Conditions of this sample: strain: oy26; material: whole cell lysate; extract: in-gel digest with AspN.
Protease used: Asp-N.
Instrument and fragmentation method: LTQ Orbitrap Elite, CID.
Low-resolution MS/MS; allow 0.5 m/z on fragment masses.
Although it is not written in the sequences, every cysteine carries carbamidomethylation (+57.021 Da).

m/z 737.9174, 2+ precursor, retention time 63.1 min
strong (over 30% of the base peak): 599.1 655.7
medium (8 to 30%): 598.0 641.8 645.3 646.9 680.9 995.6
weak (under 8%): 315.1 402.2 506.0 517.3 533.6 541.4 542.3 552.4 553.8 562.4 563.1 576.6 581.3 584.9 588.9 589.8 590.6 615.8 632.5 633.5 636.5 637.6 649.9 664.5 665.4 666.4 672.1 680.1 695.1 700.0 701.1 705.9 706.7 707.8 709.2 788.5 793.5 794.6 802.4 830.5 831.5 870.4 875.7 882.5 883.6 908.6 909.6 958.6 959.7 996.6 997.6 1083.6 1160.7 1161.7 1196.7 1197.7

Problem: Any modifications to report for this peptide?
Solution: Nope.

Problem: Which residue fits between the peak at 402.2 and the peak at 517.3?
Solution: Gap 115.1: aspartate (D), residue mass 115.0.

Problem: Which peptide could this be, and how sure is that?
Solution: DAKSDKPKNVLIF (very high, 99%)

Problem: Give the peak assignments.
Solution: 315.1 [b3]; 402.2 [b4]; 517.3 [b5]; 599.1 [b11^2]; 645.3 [b6]; 655.7 [b12^2]; 680.9 [y12^2]; 830.5 [y7]; 831.5 [y7 isotope]; 958.6 [y8]; 959.7 [y8 isotope]; 1083.6 [b10]; 1160.7 [y10]; 1161.7 [y10 isotope]; 1196.7 [b11]; 1197.7 [b11 isotope]

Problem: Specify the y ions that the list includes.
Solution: y7, y8, y10 and y12.

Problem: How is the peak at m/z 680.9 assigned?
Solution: The ion y12^2 accounts for m/z 680.9: the last 12 residues (AKSDKPKNVLIF), charge 2+.